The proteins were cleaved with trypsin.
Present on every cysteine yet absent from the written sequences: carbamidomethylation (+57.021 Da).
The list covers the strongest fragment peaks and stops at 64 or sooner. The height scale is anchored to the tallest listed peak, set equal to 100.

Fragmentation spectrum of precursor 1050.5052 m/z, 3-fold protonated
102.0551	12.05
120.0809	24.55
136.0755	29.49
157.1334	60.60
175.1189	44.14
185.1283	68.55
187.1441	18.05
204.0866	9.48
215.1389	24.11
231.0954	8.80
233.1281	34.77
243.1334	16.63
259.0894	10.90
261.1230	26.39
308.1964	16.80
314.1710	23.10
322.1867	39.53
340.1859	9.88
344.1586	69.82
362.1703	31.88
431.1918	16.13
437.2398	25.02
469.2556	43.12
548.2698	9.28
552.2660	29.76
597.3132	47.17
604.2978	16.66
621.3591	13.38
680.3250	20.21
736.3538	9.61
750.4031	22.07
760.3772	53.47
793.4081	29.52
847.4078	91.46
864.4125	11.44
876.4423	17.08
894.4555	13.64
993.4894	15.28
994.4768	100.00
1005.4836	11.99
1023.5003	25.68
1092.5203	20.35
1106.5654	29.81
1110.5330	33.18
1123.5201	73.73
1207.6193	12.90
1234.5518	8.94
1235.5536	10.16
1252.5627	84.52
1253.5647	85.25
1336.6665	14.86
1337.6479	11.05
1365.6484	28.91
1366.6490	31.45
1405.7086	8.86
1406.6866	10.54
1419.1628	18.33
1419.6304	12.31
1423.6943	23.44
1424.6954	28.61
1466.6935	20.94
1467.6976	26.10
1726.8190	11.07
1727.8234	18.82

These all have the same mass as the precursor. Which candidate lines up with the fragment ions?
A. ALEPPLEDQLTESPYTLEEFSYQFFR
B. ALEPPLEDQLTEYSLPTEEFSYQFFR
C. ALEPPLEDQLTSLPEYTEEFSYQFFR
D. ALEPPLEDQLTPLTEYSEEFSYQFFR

A fits best. Ion matches (b and y): 21 for A, 17 for B, 16 for C and 16 for D.

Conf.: 99%
Fragment ions:
- imm E, 102.06
- imm F, 120.08
- imm Y, 136.08
- a_2, 157.13
- y_1, 175.12
- b_2, 185.13
- int(LT-CO), 187.14
- int(LT), 215.14
- int(TE), 231.10
- int(PY-CO), 233.13
- int(LE), 243.13
- int(PY), 261.12
- int(PPL), 308.20
- b_3, 314.17
- y_2, 322.19
- int(LEP), 340.19
- int(PYT-H2O), 344.16
- int(PYT), 362.17
- int(LEPP), 437.24
- y_3, 469.26
- int(PPLED), 552.27
- y_4, 597.31
- int(PYTLE), 604.30
- b_6, 621.36
- int(PPLEDQ), 680.33
- b_7, 750.40
- y_5, 760.38
- y_6, 847.41
- b_9, 993.49
- y_7, 994.48
- b_10, 1106.57
- y_8, 1123.52
- b_11, 1207.62
- y_9-H2O, 1234.55
- y_9-H2O 13C, 1235.55
- y_9, 1252.56
- y_9 13C, 1253.56
- b_12, 1336.67
- y_10, 1365.65
- y_10 13C, 1366.65
- b_13, 1423.69
- b_13 13C, 1424.70
- y_11, 1466.69
- y_11 13C, 1467.70
- y_13, 1726.82
- y_13 13C, 1727.82